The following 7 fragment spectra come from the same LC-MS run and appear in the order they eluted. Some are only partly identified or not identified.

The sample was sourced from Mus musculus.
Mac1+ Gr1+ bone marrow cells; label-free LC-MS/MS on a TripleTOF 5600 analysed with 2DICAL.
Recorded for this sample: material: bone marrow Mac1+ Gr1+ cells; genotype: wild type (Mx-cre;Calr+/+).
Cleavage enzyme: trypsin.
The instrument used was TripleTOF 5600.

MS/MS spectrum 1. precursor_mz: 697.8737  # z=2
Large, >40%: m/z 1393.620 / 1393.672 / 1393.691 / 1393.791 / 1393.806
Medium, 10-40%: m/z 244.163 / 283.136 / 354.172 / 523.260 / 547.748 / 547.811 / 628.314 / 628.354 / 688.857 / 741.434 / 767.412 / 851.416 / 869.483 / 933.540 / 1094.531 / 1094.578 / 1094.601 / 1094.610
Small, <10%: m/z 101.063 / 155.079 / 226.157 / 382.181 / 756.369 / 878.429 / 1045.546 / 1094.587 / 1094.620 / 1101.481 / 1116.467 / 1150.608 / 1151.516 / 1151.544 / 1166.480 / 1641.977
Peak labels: 244.163 -> y2 +PK, 628.314 -> y6, 741.434 -> y7 +L, 869.483 -> y8 +Q, 1094.587 -> y10 +PQ, 547.811 -> y10^2, 767.412 -> b7, 1151.544 -> b11, 226.157 -> y2-H2O, 155.079 -> b2-H2O, 283.136 -> b3-H2O, 688.857 -> precursor-H2O^2
Proposed peptide: ATQPQQLPATDPK
ID confidence: good, 90%
Other candidates: none

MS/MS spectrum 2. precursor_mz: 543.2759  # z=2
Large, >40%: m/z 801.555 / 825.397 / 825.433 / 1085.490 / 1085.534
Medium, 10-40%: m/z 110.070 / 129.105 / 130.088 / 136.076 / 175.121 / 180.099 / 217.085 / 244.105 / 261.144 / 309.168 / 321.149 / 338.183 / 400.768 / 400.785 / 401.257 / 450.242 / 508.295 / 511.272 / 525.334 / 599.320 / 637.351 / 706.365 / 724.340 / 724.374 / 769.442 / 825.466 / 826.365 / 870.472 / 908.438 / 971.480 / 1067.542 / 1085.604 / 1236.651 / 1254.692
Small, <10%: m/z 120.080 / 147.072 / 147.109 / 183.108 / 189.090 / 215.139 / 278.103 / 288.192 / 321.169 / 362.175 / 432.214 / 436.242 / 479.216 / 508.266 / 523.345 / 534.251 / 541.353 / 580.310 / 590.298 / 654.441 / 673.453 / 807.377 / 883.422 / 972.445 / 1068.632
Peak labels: 175.121 -> y1 +R, 338.183 -> y2 +Y, 508.295 -> y4 +GL, 637.351 -> y5 +E, 724.374 -> y6 +S, 825.397 -> y7 +T, 972.445 -> y8 +M(ox), 362.175 -> b3 +IM(ox)T, 321.149 -> y2-NH3, 706.365 -> y6-H2O, 807.377 -> y7-H2O, 511.272 -> precursor-CH4SO^2, 534.251 -> precursor-H2O^2, 1085.534 -> precursor, 136.076 -> immonium Y
Proposed peptide: IM(ox)TSEGLYR
ID confidence: firm, 99%
Other candidates: none

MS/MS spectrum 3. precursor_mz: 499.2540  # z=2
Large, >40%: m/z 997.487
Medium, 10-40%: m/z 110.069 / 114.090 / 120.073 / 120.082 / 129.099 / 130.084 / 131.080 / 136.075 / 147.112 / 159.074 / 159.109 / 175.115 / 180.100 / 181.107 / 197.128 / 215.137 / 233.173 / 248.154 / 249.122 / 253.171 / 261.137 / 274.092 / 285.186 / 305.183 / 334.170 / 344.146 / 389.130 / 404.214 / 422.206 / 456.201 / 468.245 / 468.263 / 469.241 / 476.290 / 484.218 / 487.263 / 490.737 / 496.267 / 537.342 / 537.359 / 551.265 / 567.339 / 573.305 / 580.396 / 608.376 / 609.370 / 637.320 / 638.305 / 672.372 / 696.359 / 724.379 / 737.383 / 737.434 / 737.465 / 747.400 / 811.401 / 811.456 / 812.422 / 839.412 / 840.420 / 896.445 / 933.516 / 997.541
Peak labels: 147.112 -> y1 +K, 248.154 -> y2 +T, 496.267 -> y4 +TF, 609.370 -> y5 +L, 305.183 -> y5^2, 724.379 -> y6 +D, 839.412 -> y7 +D, 896.445 -> y8 +G, 159.074 -> b2 +TG, 389.130 -> b4 +DD, 129.099 -> y1-H2O, 130.084 -> y1-NH3, 484.218 -> b5-H2O, 131.080 -> a2, 490.737 -> precursor-NH3^2, 997.487 -> precursor, 344.146 -> int. DDL, 120.082 -> immonium F
Proposed peptide: TGDDLTFTK
ID confidence: firm, 99%
Other candidates: none

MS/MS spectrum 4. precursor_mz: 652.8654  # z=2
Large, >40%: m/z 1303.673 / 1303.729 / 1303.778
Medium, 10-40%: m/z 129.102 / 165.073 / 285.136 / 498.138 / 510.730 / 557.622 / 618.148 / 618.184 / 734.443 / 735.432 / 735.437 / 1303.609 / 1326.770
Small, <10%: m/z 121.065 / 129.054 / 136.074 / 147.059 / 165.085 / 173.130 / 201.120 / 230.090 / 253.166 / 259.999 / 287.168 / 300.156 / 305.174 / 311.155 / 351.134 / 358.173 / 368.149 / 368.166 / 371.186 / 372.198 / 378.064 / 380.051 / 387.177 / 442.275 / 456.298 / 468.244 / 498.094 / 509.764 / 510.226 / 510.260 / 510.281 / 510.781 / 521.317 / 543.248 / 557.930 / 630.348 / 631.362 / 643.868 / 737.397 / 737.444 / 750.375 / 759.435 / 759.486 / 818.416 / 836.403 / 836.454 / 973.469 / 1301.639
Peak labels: no assignments
Proposed peptide: no reliable match

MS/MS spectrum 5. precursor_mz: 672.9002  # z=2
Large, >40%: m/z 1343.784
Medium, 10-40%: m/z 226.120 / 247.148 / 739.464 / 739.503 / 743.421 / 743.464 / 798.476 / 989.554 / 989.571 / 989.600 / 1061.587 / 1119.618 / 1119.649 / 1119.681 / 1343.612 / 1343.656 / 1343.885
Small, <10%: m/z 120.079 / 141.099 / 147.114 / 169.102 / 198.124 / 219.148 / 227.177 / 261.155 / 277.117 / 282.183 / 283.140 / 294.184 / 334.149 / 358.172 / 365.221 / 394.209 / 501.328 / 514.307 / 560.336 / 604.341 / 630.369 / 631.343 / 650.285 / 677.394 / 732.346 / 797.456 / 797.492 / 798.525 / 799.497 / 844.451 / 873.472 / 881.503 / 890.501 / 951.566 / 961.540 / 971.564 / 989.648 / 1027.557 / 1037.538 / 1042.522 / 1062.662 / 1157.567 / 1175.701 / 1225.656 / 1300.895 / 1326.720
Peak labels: 147.114 -> y1 +K, 604.341 -> y6, 961.540 -> y9 +KTK, 1062.662 -> y10 +T, 1119.649 -> y11 +G, 560.336 -> y11^2
Proposed peptide: KPGTKTKSSSPVK
ID confidence: fair, 70%
Other candidates: PQPAPDPLLLQR (speculative, 10%)
More than one peptide fits the precursor and some of the fragments.

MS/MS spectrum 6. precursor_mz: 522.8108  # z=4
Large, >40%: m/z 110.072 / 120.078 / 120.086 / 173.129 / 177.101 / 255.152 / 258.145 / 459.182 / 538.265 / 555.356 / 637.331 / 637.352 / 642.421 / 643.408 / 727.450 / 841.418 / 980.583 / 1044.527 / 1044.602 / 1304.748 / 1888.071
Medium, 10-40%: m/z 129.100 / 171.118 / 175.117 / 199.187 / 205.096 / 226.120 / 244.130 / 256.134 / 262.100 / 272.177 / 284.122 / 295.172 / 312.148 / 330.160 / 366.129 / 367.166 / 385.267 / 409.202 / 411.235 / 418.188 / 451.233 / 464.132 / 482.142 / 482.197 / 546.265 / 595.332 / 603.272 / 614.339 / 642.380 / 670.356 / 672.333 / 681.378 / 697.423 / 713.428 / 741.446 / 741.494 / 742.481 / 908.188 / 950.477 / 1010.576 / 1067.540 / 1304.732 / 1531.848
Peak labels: 175.117 -> y1 +R, 272.177 -> y2 +P, 385.267 -> y3 +L, 555.356 -> y5 +GL, 642.380 -> y6 +S, 741.446 -> y7 +V, 1304.732 -> y12, 681.378 -> y13^2 +G, 1531.848 -> y15 +GL, 1888.071 -> y18 +DKL, 614.339 -> b6, 727.450 -> b7 +L, 1010.576 -> b10 +GPE, 255.152 -> y2-NH3, 595.332 -> y11-H2O^2, 173.129 -> a2, 1044.602 -> precursor^2, 226.120 -> int. VSG-H2O, 244.130 -> int. VSG, 258.145 -> int. SGL, 284.122 -> int. GPE, 330.160 -> int. EVT, 110.072 -> immonium H
Proposed peptide: SLDKLGLGPEVTHVSGLLPR
ID confidence: firm, 99%
Other candidates: none

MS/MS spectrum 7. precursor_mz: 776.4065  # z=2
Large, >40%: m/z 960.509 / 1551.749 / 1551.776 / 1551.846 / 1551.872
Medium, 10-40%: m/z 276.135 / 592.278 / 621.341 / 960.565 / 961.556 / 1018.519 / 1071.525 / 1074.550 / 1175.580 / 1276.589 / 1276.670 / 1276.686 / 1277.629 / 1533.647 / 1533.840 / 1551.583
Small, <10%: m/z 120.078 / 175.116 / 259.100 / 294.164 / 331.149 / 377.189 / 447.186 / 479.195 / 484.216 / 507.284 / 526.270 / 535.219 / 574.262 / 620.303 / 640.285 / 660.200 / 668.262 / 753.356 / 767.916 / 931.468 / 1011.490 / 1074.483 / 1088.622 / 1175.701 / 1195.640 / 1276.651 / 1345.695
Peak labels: 175.116 -> y1 +R, 621.341 -> y5, 960.509 -> y8 +PEL, 1175.580 -> y10 +SQ, 1276.651 -> y11 +T, 276.135 -> b2 +FQ, 377.189 -> b3 +T, 592.278 -> b5 +SQ, 931.468 -> b8 +PEL, 1071.525 -> y9-NH3, 259.100 -> b2-NH3, 447.186 -> b4-NH3, 574.262 -> b5-H2O, 1551.776 -> precursor, 120.078 -> immonium F
Proposed peptide: FQTSQPELGELFR
ID confidence: good, 90%
Other candidates: none